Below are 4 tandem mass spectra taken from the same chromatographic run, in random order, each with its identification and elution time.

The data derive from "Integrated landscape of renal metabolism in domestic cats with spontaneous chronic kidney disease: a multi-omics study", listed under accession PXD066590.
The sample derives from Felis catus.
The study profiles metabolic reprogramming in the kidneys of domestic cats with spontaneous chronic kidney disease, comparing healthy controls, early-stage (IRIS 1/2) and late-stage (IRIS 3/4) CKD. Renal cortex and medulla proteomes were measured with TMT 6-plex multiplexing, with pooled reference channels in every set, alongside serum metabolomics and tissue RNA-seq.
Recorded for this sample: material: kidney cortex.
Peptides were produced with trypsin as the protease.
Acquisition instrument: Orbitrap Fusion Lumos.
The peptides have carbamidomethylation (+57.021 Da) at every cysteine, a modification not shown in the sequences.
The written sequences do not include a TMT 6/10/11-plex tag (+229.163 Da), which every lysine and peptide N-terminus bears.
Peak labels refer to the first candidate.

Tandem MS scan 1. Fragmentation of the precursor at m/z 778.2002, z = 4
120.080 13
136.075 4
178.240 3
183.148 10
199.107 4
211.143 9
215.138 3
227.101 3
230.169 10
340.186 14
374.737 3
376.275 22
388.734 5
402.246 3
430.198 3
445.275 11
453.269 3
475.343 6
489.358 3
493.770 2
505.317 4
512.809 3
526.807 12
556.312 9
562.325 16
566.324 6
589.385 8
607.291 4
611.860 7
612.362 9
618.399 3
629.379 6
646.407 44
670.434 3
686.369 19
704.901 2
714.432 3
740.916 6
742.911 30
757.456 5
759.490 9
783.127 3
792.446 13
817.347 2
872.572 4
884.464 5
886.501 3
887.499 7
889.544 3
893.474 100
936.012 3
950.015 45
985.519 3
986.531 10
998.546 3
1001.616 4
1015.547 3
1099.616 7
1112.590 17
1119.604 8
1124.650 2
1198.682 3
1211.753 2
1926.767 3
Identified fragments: {"376.275": "y1", "475.343": "y2", "589.385": "y3", "646.407": "y4", "759.490": "y5", "872.572": "y6", "1001.616": "y7", "1211.753": "y9", "607.291": "b3", "556.312": "b5++", "686.369": "b7++", "742.911": "b8++", "792.446": "b9++", "893.474": "b11++", "950.015": "b12++", "998.546": "b13++", "1119.604": "b15++", "629.379": "y4-NH3", "884.464": "b11-H2O++", "183.148": "int IP-CO", "211.143": "int IP", "340.186": "int PIE", "453.269": "int IPIE", "120.080": "imm. F", "136.075": "imm. Y", "230.169": "tag ion"}
Candidate sequences:
1) FDDKFPYLVSDIPIELLGNVK (confidence 99%)
Retention time: 161.6 min

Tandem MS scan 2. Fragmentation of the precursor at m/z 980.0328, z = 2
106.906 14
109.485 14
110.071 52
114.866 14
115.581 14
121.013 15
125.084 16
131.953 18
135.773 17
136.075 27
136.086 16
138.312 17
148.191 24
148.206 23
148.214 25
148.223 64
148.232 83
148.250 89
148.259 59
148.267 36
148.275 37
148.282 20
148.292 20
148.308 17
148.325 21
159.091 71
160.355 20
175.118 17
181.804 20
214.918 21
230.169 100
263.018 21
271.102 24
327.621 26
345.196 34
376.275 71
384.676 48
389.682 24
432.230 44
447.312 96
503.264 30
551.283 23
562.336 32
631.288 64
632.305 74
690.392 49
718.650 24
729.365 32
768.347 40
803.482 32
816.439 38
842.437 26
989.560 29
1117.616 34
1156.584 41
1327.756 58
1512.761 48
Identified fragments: {"376.275": "y1", "447.312": "y2", "562.336": "y3", "690.392": "y4", "803.482": "y5", "989.560": "y6", "1117.616": "y8", "1327.756": "y10", "345.196": "b1", "432.230": "b2", "503.264": "b3", "632.305": "b4", "729.365": "b5", "842.437": "b6", "1156.584": "b9", "1512.761": "b12", "159.091": "imm. W", "230.169": "tag ion"}
Candidate sequences:
1) DSAEPLGAWLQDAK (confidence 99%)
Retention time: 137.8 min

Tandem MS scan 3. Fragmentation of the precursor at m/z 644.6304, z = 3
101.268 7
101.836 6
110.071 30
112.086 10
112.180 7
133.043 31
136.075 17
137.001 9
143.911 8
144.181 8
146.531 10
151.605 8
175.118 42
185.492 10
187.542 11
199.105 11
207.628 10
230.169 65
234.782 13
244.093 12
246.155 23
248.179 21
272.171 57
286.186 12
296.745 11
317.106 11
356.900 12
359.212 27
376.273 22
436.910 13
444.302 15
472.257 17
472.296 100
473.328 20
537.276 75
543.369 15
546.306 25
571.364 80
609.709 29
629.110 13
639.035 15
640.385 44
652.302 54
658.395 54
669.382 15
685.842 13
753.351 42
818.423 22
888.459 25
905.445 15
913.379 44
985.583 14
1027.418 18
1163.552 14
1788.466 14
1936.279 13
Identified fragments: {"175.118": "y1", "246.155": "y2", "537.276": "y4", "652.302": "y5", "753.351": "y6", "913.379": "y7", "1027.418": "y8", "359.212": "b1", "472.296": "b2", "571.364": "b3", "658.395": "b4", "818.423": "b5", "640.385": "b4-H2O", "444.302": "a2", "543.369": "a3", "112.086": "imm. R-NH3", "133.043": "imm. C(cam)", "136.075": "imm. Y", "230.169": "tag ion"}
Candidate sequences:
1) ELVSCSNCTDYQAR (confidence 99%)
Retention time: 37.6 min

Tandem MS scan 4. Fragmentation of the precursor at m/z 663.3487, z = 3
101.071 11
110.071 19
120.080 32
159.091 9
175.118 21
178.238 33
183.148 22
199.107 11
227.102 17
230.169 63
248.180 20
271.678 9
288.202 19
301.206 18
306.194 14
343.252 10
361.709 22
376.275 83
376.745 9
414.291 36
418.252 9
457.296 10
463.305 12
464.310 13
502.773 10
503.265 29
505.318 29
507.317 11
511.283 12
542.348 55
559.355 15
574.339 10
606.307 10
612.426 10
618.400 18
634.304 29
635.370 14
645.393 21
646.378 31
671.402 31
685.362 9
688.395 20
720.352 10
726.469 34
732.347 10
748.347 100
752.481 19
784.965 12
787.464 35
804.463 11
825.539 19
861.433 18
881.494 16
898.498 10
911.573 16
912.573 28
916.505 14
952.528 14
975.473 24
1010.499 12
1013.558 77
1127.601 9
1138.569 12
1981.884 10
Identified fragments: {"175.118": "y1", "288.202": "y2", "559.355": "y5", "688.395": "y6", "787.464": "y7", "916.505": "y8", "1013.558": "y9", "1127.601": "y10", "503.265": "b3", "634.304": "b4", "748.347": "b5", "861.433": "b6", "975.473": "b7", "898.498": "y8-H2O", "418.252": "a2", "606.307": "a4", "720.352": "a5", "230.169": "tag ion"}
Candidate sequences:
1) ESGMNLNPEVEGTLIR (confidence 99%)
Retention time: 115.9 min